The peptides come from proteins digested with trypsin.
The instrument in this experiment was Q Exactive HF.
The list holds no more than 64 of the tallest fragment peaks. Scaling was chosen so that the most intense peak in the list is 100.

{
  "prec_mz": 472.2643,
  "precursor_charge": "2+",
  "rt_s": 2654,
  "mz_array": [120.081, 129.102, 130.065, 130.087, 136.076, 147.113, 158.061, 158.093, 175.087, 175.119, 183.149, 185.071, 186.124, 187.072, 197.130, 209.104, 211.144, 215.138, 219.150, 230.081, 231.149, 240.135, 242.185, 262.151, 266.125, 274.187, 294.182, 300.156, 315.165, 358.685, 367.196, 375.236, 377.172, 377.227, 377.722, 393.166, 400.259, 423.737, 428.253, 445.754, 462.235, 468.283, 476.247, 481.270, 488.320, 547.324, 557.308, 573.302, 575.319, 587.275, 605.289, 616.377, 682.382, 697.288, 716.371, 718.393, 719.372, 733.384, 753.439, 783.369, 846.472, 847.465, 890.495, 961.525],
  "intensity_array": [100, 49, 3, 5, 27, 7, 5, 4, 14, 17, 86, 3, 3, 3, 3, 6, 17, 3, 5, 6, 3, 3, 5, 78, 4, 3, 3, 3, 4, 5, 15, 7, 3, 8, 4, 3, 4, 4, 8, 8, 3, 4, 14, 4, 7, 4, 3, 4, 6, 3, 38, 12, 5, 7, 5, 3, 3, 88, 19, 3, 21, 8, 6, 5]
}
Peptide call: PIKEVDSR 0.99
Calculated monoisotopic mass: 942.5134 Da; Mass error: +0.6 ppm; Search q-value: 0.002; Precursor neutral mass: 942.514 Da; Cleavage: one end was not made by the enzyme; Order taken from the database: V5-D6
Peak identities: y1+ = 175.119, y2+ = 262.151, y4+ = 476.247, y5+ = 605.289, y6+ = 733.384, y6++ = 367.196, y7+ = 846.472, y7++ = 423.737, b2+ = 211.144, b4+ = 468.283, b6+ = 682.382, y1-NH3+ = 158.093, y5-H2O+ = 587.275, y6-NH3++ = 358.685, a2+ = 183.149, internal IK = 242.185